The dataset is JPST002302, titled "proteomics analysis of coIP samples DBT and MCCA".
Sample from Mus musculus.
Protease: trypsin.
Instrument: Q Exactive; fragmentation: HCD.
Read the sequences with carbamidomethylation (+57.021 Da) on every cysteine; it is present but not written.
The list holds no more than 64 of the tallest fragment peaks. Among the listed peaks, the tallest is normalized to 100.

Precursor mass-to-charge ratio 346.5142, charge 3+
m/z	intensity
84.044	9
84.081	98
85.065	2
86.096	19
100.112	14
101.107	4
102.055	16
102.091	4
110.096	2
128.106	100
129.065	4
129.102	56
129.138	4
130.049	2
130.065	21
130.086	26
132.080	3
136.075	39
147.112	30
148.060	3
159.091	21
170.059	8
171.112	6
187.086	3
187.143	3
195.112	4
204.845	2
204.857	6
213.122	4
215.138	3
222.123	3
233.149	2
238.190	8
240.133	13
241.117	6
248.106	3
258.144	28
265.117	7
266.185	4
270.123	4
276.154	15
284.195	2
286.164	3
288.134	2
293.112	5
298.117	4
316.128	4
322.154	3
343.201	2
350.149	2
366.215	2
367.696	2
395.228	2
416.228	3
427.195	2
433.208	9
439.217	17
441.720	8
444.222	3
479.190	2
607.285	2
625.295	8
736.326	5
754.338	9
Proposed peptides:
#1 (ac)-IKEWYEK	almost certain
Molecular formula: C50H72N10O14
Monoisotopic mass: 1036.5229 Da
Mass error: -2.1 ppm
Backbone bonds with an ion: 6 of 6
Precursor neutral mass: 1036.521 Da
Identified fragments: a1 128.106 | Imm-K-NH3 84.081 | y1-H2O 129.102 | Imm-Y 136.075 | y1 147.112 | y2-H2O 258.144 | y1-NH3 130.086 | Imm-W 159.091 | Imm-L/I 86.096 | y3 439.217 | Imm-E 102.055 | y2 276.154 | Imm-E-H2O 84.044 | y6-NH3(2+) 433.208 | y5 754.338 | y4 625.295 | y6(2+) 441.720 | YE-CO internal 265.117 | YE internal 293.112 | y5-H2O 736.326 | Imm-K 101.107 | EW internal 316.128 | b2-H2O 266.185 | EW-H2O internal 298.117 | WY-CO internal 322.154 | KEW internal 444.222 | WY internal 350.149 | EWY internal 479.190 | EW-CO internal 288.134 | b2 284.195 | b3-H2O 395.228 | y4-H2O 607.285